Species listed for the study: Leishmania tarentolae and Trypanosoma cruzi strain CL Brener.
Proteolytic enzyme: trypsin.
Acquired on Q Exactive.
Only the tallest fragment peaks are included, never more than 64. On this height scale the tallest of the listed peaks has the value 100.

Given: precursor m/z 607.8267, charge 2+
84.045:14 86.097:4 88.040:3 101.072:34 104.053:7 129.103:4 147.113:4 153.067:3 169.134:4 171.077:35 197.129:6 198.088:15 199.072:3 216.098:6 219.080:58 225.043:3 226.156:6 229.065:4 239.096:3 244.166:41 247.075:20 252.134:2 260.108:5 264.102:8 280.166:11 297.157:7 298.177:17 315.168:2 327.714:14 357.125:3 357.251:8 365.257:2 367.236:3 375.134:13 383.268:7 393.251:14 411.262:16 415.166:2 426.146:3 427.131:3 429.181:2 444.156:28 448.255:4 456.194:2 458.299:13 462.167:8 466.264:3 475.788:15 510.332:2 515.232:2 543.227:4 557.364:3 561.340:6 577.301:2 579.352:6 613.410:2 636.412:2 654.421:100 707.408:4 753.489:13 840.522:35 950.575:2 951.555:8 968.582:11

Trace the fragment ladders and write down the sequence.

Charge 2+ and m/z 607.8267 put the neutral mass of the precursor at 1213.639 Da.

y series from the C-terminal end, starting value H2O + H+ (19.018):
y1 147.113: +128.095 = K
y2 244.166: +97.053 = P
y3 357.251: +113.085 = L/I
y4 458.299: +101.048 = T
y5 557.364: +99.065 = V
y6 654.421: +97.057 = P
y7 753.489: +99.068 = V
y8 840.522: +87.033 = S
y9 968.582: +128.060 = Q
MH+ exceeds the last y ion by 246.06, corresponding to possibly D + M (order not shown)

b ions: N-terminus first, starting mass one proton (1.007):
b2 247.075: +246.068 = possibly D + M (order not shown)
b3 375.134: +128.059 = Q
b4 462.167: +87.033 = S

Result: [246.068 Da]QSVPVTLPK, incomplete where a mass is shown. L stands for leucine or isoleucine, which have the same mass.

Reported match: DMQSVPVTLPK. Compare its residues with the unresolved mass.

The gap of 246.068 is DM, calculated 246.067.
Whole peptide: calculated 1213.638 Da, measured 1213.639.

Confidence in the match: almost certain
Fragment annotation: y1 147.11, y2 244.17, y3 357.25, y4 458.30, y5 557.36, y6 654.42, y6²⁺ 327.71, y7 753.49, y8 840.52, y9 968.58, b2 247.08, b3 375.13, b4 462.17, y1-H2O 129.10, y2-H2O 226.16, y6-H2O 636.41, y9-H2O 950.58, y9-NH3 951.56, y9-H2O²⁺ 475.79, b2-H2O 229.07, b3-H2O 357.13, b4-H2O 444.16, b5-H2O 543.23, a1 88.04, a2 219.08, internal-VP-CO 169.13, internal-VP 197.13, internal-QS-H2O 198.09, internal-QS 216.10, internal-MQ 260.11, internal-PVT-H2O 280.17, internal-QSV-H2O 297.16, internal-PVT 298.18, internal-QSV 315.17, internal-PVTL 411.26, imm(Q-NH3) 84.05, imm(L/I) 86.10, imm(Q) 101.07, imm(M) 104.05